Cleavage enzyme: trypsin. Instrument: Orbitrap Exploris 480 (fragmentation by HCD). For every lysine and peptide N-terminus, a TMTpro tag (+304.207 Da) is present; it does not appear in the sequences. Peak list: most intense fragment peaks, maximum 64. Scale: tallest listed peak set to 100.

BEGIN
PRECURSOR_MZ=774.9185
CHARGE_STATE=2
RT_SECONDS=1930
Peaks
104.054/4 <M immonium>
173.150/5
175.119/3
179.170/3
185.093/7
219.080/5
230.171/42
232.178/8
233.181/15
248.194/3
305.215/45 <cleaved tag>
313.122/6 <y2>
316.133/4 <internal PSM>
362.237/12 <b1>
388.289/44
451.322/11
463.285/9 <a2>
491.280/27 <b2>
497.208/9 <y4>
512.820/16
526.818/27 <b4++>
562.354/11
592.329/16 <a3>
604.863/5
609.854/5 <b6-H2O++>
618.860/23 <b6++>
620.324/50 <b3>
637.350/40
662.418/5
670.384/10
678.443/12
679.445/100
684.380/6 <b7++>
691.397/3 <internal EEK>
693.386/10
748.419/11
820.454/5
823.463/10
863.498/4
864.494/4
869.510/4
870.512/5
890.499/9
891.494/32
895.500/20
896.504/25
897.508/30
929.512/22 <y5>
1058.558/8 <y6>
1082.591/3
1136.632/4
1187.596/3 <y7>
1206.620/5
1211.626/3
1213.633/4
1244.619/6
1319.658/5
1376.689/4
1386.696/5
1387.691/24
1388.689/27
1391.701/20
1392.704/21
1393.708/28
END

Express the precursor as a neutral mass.
The neutral mass is 1547.822 Da, from (m/z − 1.00728) × 2.

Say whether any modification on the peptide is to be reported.
No, nothing to report.

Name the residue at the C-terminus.
Tyrosine (Y).

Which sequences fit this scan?
GEEKPSMY
Posterior probability: 0.99

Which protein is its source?
Proteasome activator complex subunit 2 (Psme2, P97372), residues 232 to 239.

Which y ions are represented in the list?
y2, y4, y5, y6 and y7.